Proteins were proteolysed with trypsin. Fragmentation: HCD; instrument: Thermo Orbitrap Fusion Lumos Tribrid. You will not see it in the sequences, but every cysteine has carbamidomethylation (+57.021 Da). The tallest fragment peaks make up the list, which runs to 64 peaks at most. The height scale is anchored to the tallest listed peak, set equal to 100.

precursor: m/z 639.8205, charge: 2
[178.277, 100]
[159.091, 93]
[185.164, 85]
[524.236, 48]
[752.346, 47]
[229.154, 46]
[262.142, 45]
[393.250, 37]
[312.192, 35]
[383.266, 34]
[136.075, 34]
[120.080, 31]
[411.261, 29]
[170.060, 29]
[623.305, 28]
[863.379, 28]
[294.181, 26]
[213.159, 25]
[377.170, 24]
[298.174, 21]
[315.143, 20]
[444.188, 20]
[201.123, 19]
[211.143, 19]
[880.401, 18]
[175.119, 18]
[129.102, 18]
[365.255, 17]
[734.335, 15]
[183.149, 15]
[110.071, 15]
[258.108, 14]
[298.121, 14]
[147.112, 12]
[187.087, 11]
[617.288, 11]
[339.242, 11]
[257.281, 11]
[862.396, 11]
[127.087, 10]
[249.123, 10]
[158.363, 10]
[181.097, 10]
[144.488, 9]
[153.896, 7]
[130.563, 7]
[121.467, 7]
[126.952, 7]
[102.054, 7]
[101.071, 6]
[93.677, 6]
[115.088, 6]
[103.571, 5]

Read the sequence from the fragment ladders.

The neutral mass of the precursor (m/z 639.8205, 2+) is 1277.626 Da.

y series, C-terminal residue first, counted from water plus a proton (19.018):
y1 147.112: +128.094 = K
y2 262.142: +115.030 = D
y3 377.170: +115.028 = D
y4 524.236: +147.066 = F
y5 623.305: +99.069 = V
y6 752.346: +129.041 = E
y7 880.401: +128.055 = Q
Mass difference, last y ion to MH+: 398.23 = a gap, left open

These steps get as far as <398.23>QEVFDDK, leaving the gaps open.

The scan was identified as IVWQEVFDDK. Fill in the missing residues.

398.23: IVW, 398.232 by calculation
Calculated mass 1277.629 Da; observed 1277.626 Da.

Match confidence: very strong
Explained peaks:
- 159.091: imm W
- 185.164: a2
- 524.236: y4
- 752.346: y6
- 262.142: y2
- 120.080: imm F
- 623.305: y5
- 863.379: y7-17
- 213.159: b2
- 377.170: y3
- 315.143: int. WQ
- 444.188: int. WQE
- 880.401: y7
- 129.102: y1-18
- 734.335: y6-18
- 258.108: int. QE
- 147.112: y1
- 862.396: y7-18
- 102.054: imm E
- 101.071: imm Q